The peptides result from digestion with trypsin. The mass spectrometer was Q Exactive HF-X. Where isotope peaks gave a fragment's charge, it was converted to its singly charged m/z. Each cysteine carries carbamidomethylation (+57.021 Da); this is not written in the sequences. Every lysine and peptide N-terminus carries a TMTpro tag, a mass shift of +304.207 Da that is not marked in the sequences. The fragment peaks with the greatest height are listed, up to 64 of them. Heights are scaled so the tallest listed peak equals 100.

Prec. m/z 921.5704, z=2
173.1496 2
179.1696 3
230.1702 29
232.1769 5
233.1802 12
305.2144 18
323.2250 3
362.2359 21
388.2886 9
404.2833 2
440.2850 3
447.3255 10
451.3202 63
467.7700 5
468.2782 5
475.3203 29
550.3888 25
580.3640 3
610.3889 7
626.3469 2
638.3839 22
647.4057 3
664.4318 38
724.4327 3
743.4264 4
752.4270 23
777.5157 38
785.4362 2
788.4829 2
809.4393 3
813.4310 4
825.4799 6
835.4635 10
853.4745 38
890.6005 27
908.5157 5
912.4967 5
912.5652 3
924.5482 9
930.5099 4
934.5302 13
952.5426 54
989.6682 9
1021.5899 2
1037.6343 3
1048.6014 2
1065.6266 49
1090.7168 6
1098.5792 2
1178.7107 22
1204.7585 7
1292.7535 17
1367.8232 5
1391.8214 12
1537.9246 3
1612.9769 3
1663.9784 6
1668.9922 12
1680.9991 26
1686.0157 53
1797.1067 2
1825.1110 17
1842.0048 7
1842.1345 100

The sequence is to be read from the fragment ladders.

Precursor m/z = 921.5704, charge = 2+, neutral mass = 1841.126 Da.

y ladder (C-terminus first), start = water + proton (19.018):
y1 451.3202: +432.3024 = K(+304.21)
y2 550.3888: +99.0686 = V
y3 664.4318: +114.0430 = N
y4 777.5157: +113.0839 = L/I
y5 890.6005: +113.0848 = L/I
y6 989.6682: +99.0677 = V
y7 1090.7168: +101.0486 = T
y8 1204.7585: +114.0417 = N
y9 1367.8232: +163.0647 = Y
Gap from the last y ion to MH+: 474.31 = perhaps A + V, or G + L/I, after taking off the terminal +304.21 (order unknown)

b series, reading in from the N-terminus, initial value a proton (1.007):
b1 362.2359: +361.2286 = G with the terminal +304.21
b2 475.3203: +113.0844 = L/I
b3 638.3839: +163.0636 = Y
b4 752.4270: +114.0431 = N
b5 853.4745: +101.0475 = T
b6 952.5426: +99.0681 = V
b7 1065.6266: +113.0840 = L/I
b8 1178.7107: +113.0841 = L/I
b9 1292.7535: +114.0428 = N
b10 1391.8214: +99.0679 = V
MH+ - H2O - last b ion: 432.30 = K(+304.21)

Match: GLYNTVILNVK, calculated mass 1841.127 Da. These steps cannot tell L from I.

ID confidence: almost certain, 99%
Identified fragments: prec 1842.1345, y1 451.3202, b6 952.5426, b7 1065.6266, y4 777.5157, b5 853.4745, y3 664.4318, b2 475.3203, y5 890.6005, y2 550.3888, b4 752.4270, b3 638.3839, b8 1178.7107, b1 362.2359, intact tag 305.2144, b9 1292.7535, b6-H2O 934.5302, b10 1391.8214, a2 447.3255, b5-H2O 835.4635, a6 924.5482, y6 989.6682, a3 610.3889, y8 1204.7585, y7 1090.7168, a5 825.4799, y9 1367.8232, a7 1037.6343, prec-H2O 2+ 912.5652, a4 724.4327, y3-NH3 647.4057, internal-VILN 440.2850, b7-NH3 1048.6014